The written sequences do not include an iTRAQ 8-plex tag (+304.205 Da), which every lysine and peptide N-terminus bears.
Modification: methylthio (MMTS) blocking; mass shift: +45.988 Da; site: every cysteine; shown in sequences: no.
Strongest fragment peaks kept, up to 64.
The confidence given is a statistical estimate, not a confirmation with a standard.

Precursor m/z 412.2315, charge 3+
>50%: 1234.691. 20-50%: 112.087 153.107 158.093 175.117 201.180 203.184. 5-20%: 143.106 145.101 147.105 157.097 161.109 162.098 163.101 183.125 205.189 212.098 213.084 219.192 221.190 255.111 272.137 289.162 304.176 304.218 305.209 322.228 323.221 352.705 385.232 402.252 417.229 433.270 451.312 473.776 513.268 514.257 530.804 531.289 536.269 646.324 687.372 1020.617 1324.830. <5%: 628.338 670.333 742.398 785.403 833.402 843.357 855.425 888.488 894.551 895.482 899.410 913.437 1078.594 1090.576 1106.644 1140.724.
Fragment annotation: 175.117 is y1 +R, 289.162 is y2 +N, 402.252 is y3 +L, 531.289 is y4 +E, 646.324 is y5 +D, 433.270 is b1 +Q, 352.705 is b3²⁺ +RD, 417.229 is b4²⁺ +E, 473.776 is b5²⁺ +L, 158.093 is y1-NH3, 272.137 is y2-NH3, 513.268 is y4-H2O, 514.257 is y4-NH3, 785.403 is y6-NH3, 687.372 is b3-NH3, 1234.691 is p, 112.087 is immonium R-NH3
Matches:
1. QRDELNR 0.99
Theoretical neutral mass: 1233.6733 Da
Mass error: -0.5 ppm
Bond coverage: 6 of 6
Species: Homo sapiens
Precursor neutral mass: 1233.673 Da
Order not shown by the fragments: none

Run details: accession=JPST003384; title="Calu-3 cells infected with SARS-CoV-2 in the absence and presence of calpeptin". The sample was obtained from Homo sapiens. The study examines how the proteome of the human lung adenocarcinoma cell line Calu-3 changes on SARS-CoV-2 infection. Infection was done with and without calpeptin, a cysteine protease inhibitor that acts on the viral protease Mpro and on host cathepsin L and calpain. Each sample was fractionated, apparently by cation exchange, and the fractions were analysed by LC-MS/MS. Experimental condition: strain: Calu-3; material: cells. Digestion of the proteins employed trypsin. The data come from TripleTOF 5600.